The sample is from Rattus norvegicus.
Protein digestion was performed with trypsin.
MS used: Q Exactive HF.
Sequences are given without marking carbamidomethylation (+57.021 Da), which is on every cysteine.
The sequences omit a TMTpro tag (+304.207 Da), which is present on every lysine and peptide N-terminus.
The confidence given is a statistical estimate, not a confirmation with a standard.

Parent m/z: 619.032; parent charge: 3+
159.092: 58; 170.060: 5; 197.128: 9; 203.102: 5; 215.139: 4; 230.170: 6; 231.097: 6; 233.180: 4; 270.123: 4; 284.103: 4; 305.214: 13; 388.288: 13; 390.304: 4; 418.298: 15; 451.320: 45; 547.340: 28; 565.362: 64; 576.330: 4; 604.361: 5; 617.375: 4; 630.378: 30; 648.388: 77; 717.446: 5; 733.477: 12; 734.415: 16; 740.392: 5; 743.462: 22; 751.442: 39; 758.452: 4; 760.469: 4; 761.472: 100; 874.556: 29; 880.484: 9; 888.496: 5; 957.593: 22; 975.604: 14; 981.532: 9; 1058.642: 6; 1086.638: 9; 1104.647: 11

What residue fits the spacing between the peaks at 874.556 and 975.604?
The gap is 101.048, which matches threonine (T), residue mass 101.048.

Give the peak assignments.
451.320	y1 +K
565.362	y2 +N
751.442	y3 +W
880.484	y4 +E
981.532	y5 +T
418.298	b1 +I
547.340	b2 +E
648.388	b3 +T
761.472	b4 +L
874.556	b5 +L
975.604	b6 +T
1104.647	b7 +E
734.415	y3-NH3
630.378	b3-H2O
743.462	b4-H2O
957.593	b6-H2O
1086.638	b7-H2O
390.304	a1
733.477	a4
197.128	TL-H2O internal
203.102	ET-CO internal
215.139	TL internal
231.097	ET internal
159.092	Imm-W
305.214	whole tag

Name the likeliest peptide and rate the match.
IETLLTEWNK
Estimated probability: 99%
Also possible: none found